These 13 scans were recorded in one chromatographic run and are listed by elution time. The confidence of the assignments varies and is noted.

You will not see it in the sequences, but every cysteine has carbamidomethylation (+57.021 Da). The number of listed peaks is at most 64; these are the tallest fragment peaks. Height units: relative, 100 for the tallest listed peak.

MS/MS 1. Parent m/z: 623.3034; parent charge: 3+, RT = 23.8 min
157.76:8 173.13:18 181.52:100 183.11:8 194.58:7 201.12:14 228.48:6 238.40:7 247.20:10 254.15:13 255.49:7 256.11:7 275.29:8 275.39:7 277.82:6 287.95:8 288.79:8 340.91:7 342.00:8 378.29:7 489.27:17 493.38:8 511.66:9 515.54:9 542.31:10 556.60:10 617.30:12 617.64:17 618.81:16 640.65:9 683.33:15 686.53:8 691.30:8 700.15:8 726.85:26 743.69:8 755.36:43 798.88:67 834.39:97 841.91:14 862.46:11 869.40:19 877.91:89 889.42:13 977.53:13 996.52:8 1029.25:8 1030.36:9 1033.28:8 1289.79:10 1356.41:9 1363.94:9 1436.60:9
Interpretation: ISASGSEMASYRPTASPR
Assignment confidence: 90%
Close rivals: none in contention
Annotated peaks:
173.13	a2
183.11	b2-H2O
201.12	b2
254.15	b3-H2O
556.60	y16^3+
617.30	precursor-H2O^3+
617.64	precursor-H2O^3+ 13C
618.81	y11^2+
683.33	y12^2+
726.85	y13^2+
755.36	b15^2+
798.88	b16^2+
834.39	y16^2+
869.40	y17-NH3^2+
877.91	y17^2+

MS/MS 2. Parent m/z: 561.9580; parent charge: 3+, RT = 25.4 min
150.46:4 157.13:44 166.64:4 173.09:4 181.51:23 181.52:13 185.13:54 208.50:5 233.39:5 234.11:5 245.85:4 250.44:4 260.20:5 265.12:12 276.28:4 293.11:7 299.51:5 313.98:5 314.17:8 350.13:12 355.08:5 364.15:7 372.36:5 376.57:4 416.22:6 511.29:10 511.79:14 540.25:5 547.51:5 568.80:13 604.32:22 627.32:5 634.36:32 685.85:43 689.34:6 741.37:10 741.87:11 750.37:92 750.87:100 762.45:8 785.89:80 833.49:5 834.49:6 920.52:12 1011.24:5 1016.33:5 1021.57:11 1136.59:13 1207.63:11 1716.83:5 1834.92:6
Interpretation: IAEYADTSAKPNYLK
Assignment confidence: 99%
Close rivals: none in contention
Annotated peaks:
157.13	a2
185.13	b2
260.20	y2
265.12	internal EY-CO
293.11	internal EY
314.17	b3
350.13	internal YAD
364.15	internal AEY
511.29	y9^2+
568.80	y10^2+
604.32	y11^2+
634.36	y5
685.85	y12^2+
741.37	y13-H2O^2+
741.87	y13-H2O^2+ 13C
750.37	y13^2+
750.87	y13^2+ 13C
762.45	y6
785.89	y14^2+
833.49	y7
834.49	y7 13C
920.52	y8
1021.57	y9
1136.59	y10
1207.63	y11

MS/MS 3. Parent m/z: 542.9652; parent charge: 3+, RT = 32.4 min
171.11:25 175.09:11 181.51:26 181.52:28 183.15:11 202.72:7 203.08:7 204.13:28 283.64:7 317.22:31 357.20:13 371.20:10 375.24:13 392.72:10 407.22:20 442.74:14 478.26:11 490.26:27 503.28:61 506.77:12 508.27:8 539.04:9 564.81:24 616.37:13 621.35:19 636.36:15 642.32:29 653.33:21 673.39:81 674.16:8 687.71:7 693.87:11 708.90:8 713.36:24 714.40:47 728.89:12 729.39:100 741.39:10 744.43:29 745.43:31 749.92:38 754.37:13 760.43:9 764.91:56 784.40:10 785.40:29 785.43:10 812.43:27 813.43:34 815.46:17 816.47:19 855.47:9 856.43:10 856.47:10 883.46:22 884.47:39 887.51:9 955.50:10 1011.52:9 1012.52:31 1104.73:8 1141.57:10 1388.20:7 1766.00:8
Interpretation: VAADREVAAAGIGELGK
Assignment confidence: 99%
Close rivals: none in contention
Annotated peaks:
171.11	b2
204.13	y2
317.22	y3
371.20	b7^2+
503.28	y5
616.37	y6
642.32	b6
673.39	y7
728.89	y15^2+
741.39	b7
744.43	y8
812.43	b8
815.46	y9
855.47	a9
883.46	b9
1011.52	b11

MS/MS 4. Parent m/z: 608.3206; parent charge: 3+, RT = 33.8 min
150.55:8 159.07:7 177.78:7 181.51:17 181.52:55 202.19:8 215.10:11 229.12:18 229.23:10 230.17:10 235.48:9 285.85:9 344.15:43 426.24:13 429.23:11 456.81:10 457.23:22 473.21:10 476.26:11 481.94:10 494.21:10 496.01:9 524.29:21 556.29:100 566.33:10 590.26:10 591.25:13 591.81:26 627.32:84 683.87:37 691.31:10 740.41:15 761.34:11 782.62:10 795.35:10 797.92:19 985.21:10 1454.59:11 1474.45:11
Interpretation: LDDLLAAPPPSSAM(+15.99)RPR
Assignment confidence: 90%
Close rivals: none in contention
Annotated peaks:
229.12	b2
344.15	b3
429.23	a4
457.23	b4
524.29	y10-CH4SO^2+
556.29	y10^2+
591.81	y11^2+
627.32	y12^2+
683.87	y13^2+
740.41	y14^2+
797.92	y15^2+

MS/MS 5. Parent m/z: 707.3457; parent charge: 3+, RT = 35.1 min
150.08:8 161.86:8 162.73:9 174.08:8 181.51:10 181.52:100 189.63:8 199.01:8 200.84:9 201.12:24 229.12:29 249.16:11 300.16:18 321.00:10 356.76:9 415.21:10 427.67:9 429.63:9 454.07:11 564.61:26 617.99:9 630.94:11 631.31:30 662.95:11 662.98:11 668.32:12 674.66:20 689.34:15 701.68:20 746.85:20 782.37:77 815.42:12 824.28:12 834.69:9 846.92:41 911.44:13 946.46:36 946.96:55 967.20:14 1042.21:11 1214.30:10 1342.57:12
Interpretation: VEAEKADMTNMNDLLNRR
Assignment confidence: 90%
Close rivals: none in contention
Annotated peaks:
201.12	a2
229.12	b2
300.16	b3
631.31	y16^3+
689.34	y11^2+
701.68	precursor-NH3^3+
746.85	y12^2+
782.37	y13^2+
946.46	y16^2+
946.96	y16^2+ 13C

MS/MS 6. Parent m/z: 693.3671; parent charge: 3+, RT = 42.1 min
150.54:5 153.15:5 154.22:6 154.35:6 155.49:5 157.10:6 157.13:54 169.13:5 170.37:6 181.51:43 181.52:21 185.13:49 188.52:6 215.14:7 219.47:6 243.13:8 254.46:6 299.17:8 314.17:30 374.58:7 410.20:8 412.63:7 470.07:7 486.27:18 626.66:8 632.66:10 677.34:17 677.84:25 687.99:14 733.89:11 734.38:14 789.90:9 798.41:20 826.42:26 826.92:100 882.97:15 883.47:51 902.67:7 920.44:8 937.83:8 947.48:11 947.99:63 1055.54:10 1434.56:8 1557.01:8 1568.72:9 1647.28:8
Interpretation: ALEIGQLNERPELEPAGGGK
Assignment confidence: 90%
Close rivals: none in contention
Annotated peaks:
157.13	a2
185.13	b2
299.17	internal IGQ
314.17	b3
486.27	y6
677.34	y13^2+
677.84	y13^2+ 13C
733.89	y14^2+
734.38	y14^2+ 13C
826.42	y16^2+
882.97	y17^2+
947.48	y18^2+

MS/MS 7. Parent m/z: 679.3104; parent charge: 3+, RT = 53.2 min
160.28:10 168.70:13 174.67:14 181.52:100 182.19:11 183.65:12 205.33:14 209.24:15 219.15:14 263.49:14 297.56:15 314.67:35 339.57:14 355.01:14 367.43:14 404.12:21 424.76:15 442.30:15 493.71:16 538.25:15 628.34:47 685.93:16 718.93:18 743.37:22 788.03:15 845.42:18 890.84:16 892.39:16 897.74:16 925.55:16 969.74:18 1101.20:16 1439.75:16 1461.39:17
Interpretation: GVAGEWEYICGADPSTAPR
Assignment confidence: 60%
Close rivals: anything else, 40%
Annotated peaks:
314.67	y6^2+
628.34	y6
743.37	y7
892.39	b8

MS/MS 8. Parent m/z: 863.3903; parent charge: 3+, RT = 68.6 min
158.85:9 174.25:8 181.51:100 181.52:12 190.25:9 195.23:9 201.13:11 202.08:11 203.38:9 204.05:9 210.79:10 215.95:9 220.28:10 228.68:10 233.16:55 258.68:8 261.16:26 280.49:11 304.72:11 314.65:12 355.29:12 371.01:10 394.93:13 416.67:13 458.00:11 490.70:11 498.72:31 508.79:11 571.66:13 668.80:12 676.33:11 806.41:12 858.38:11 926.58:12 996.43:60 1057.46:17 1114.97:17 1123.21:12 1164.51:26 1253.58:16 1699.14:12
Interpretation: FIVDGEWKYDPNQPAMFDEMR
Assignment confidence: 90%
Close rivals: none in contention
Annotated peaks:
233.16	a2
261.16	b2
498.72	y8^2+
996.43	y8
1057.46	y17^2+
1114.97	y18^2+
1164.51	y19^2+
1253.58	b10

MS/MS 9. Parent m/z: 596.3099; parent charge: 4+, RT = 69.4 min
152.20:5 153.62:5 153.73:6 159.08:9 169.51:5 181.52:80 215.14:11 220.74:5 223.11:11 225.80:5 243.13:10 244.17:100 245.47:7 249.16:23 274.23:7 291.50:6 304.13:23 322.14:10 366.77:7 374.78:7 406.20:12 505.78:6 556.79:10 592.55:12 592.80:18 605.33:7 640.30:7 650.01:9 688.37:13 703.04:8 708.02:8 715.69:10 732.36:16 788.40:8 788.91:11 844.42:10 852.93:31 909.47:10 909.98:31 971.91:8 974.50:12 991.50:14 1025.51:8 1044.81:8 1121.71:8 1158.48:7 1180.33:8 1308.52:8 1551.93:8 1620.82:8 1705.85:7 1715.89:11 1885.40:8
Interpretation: ASYLEIYNEEVRDLLSKDPK
Assignment confidence: 90%
Close rivals: none in contention
Annotated peaks:
159.08	b2
244.17	y2
304.13	b3-H2O
322.14	b3
406.20	internal YLE
556.79	y18^4+
650.01	y16^3+
909.98	y15^2+
974.50	y16^2+

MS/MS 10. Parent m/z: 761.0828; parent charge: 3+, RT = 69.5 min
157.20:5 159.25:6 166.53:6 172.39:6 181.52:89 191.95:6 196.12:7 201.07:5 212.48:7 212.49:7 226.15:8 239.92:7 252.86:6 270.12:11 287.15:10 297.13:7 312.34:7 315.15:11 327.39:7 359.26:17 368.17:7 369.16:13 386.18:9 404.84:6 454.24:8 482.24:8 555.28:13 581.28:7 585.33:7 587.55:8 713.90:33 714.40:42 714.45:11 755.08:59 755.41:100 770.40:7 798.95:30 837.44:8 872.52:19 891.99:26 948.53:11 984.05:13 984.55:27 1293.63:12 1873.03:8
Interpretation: QWAIWGLPKDDVSAANGIIVK
Assignment confidence: 90%
Close rivals: none in contention
Annotated peaks:
226.15	internal PK
287.15	a2
297.13	b2-H2O
315.15	b2
359.26	y3
368.17	b3-H2O
369.16	b3-NH3
386.18	b3
454.24	internal WGLP
482.24	b4-NH3
555.28	internal PKDDV
713.90	y14^2+
714.40	y14^2+ 13C
714.45	y7
755.08	precursor-H2O^3+
755.41	precursor-NH3^3+
798.95	y16^2+
837.44	b7-H2O
872.52	y9
891.99	y17^2+
948.53	y18^2+
984.05	y19^2+
984.55	y19^2+ 13C
1293.63	b11-NH3

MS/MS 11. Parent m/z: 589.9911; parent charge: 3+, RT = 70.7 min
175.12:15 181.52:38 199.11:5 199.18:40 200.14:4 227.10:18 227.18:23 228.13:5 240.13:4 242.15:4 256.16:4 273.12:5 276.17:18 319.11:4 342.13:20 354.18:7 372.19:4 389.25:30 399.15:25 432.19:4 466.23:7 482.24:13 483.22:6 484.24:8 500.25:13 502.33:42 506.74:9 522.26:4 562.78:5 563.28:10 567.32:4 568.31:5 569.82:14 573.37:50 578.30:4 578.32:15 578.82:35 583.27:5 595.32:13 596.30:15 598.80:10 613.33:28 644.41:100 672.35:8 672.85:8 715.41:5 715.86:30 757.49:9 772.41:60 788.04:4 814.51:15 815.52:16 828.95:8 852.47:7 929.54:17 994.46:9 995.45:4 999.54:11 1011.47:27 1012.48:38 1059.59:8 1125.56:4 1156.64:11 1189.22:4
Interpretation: QVGSQLPEDGIAALLTR
Assignment confidence: 99%
Close rivals: none in contention
Annotated peaks:
175.12	y1
199.11	internal PE-CO
199.18	internal LL-CO
200.14	a2
227.10	internal PE
227.18	internal LL
228.13	b2
242.15	internal QL
256.16	internal IAA
273.12	internal GSQ
276.17	y2
342.13	internal PED
354.18	b4-H2O
372.19	b4
389.25	y3
399.15	internal PEDG
482.24	b5-H2O
483.22	b5-NH3
500.25	b5
502.33	y4
573.37	y5
578.32	y11^2+
583.27	internal PEDGIA
595.32	b6-H2O
596.30	b6-NH3
613.33	b6
644.41	y6
757.49	y7
814.51	y8
815.52	y8 13C
929.54	y9
1011.47	b10

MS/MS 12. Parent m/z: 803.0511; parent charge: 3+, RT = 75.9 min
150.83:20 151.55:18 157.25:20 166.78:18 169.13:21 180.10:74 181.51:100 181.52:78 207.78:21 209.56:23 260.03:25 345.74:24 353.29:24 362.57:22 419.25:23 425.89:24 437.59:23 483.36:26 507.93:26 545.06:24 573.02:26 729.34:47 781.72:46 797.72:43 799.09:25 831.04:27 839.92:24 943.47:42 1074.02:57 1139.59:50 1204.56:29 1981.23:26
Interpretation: LM(+15.99)GEAWYSAKDPVTIEMFFR
Assignment confidence: 60%
Close rivals: anything else, 40%
Annotated peaks:
729.34	y5
781.72	precursor-CH4SO^3+
839.92	b15^2+
943.47	y7
1074.02	y18^2+
1139.59	y9
1204.56	b11-CH4SO

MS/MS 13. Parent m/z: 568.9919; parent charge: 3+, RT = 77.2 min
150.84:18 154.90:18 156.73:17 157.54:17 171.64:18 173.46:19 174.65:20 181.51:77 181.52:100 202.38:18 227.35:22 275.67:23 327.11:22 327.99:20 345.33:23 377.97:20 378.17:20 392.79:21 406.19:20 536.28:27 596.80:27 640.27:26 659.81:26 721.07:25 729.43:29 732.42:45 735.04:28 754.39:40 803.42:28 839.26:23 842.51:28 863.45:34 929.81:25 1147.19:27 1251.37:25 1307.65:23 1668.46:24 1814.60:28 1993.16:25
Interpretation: KPYIINLMEELTLK
Assignment confidence: 60%
Close rivals: anything else, 40%
Annotated peaks:
729.43	b6
732.42	y6
842.51	b7
863.45	y7

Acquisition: Species of origin: Chlamydomonas reinhardtii. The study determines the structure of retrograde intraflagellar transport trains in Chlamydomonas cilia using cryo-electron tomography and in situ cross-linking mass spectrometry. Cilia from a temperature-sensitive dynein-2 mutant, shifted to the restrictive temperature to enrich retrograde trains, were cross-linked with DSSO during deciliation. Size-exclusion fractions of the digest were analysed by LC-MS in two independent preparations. Experimental condition: strain: CC-4422 (dhc1b-3, mt+); genotype: dhc1b-3 temperature-sensitive dynein-2 heavy chain mutant; material: cilia; treatment: 34 °C for 10 hours, in situ DSSO cross-linking; medium: Tris-acetate-phosphate (TAP); extract: DSSO cross-linked peptides, size exclusion chromatography fraction; fraction: SEC C4. Peptides were generated by digestion with trypsin. Which instrument? Orbitrap Eclipse.